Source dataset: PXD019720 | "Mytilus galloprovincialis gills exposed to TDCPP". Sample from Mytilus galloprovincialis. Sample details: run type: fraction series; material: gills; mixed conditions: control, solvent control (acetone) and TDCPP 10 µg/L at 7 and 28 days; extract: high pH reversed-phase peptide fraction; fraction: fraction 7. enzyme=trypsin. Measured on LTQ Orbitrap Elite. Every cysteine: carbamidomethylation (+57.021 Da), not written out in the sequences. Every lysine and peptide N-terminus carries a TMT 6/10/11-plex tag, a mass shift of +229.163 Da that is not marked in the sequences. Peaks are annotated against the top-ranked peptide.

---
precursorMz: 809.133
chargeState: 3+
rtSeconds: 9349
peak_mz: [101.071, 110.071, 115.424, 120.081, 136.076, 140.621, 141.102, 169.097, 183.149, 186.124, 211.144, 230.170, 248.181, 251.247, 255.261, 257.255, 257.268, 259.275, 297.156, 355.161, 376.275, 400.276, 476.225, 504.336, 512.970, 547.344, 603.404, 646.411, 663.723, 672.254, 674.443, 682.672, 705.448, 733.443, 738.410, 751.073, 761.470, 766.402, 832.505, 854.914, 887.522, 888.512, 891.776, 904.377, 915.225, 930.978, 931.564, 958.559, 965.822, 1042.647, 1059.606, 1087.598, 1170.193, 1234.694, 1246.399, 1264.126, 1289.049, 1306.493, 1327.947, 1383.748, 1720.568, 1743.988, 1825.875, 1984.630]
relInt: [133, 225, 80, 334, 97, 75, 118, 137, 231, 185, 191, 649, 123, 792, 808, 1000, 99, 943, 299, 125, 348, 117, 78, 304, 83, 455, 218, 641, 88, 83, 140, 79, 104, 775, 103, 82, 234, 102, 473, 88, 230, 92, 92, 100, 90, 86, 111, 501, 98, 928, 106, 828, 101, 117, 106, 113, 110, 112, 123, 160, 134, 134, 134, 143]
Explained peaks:
376.275  y1
504.336  y2
603.404  y3
674.443  y4
761.470  y5
832.505  y6
1042.647  y8
400.276  b2
547.344  b3
646.411  b4
733.443  b5
887.522  b7
958.559  b8
1087.598  b9
1383.748  b12
705.448  a5
1059.606  a9
141.102  int. PA-CO
169.097  int. PA
183.149  int. PI-CO
211.144  int. PI
297.156  int. PAQ
355.161  int. PGAE
101.071  immonium Q
120.081  immonium F
230.170  cleaved tag
Peptide candidates: {"GLFVSPGAEPAQPIASAVQK": "99%"}
Modified residues: only the fixed ones
Chemical formula: C105[13C]8H183N25[15N]2O31
Calculated monoisotopic mass: 2424.3782 Da
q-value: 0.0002
Protein match: Dystonin (MGAL_10B065686, A0A8B6GZS7)